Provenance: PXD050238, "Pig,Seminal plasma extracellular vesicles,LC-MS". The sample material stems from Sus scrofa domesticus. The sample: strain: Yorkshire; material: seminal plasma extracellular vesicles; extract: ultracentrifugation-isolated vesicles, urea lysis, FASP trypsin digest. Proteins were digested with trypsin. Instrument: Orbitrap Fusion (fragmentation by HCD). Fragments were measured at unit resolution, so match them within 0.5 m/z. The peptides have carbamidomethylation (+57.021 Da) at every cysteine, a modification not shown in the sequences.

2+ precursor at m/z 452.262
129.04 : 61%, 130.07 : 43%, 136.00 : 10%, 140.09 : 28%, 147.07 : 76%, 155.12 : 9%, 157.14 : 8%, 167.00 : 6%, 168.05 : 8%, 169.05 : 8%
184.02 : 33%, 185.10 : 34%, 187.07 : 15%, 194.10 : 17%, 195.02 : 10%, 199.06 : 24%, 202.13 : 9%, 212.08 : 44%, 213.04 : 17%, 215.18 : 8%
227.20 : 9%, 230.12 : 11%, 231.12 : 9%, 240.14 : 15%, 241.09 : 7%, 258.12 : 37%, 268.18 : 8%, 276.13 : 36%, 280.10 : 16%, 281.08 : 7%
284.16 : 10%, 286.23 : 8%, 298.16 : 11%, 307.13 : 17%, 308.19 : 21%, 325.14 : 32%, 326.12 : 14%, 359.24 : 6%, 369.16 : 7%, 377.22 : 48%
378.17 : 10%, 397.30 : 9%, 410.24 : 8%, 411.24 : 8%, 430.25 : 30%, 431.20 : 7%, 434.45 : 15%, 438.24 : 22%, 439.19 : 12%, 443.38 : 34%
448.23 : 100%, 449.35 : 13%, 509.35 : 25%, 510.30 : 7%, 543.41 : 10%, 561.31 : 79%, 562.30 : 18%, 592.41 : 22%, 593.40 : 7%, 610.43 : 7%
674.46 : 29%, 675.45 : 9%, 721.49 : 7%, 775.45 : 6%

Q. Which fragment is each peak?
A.
448.23  y4
561.31  y5
147.07  y1
129.04  y1-H2O
377.22  y3
212.08  b2-H2O
276.13  y2
443.38  precursor-H2O++
325.14  b3-H2O
674.46  y6
509.35  b5-H2O
438.24  b4-H2O
562.30  y5 M+1
449.35  y4 M+1
230.12  b2
378.17  y3 M+1
202.13  a2
675.45  y6 M+1
610.43  b6-H2O
775.45  y7
359.24  y3-H2O

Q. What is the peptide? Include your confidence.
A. QTIIATEK
ID confidence: 99%
Next best: none found

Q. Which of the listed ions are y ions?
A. y1, y2, y3, y4, y5, y6 and y7.

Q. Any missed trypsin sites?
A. Missed sites: 0.

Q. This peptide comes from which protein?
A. Carbohydrate-binding protein AWN (P26776), residues 143 to 150; it is shared, with other genes numbering 5.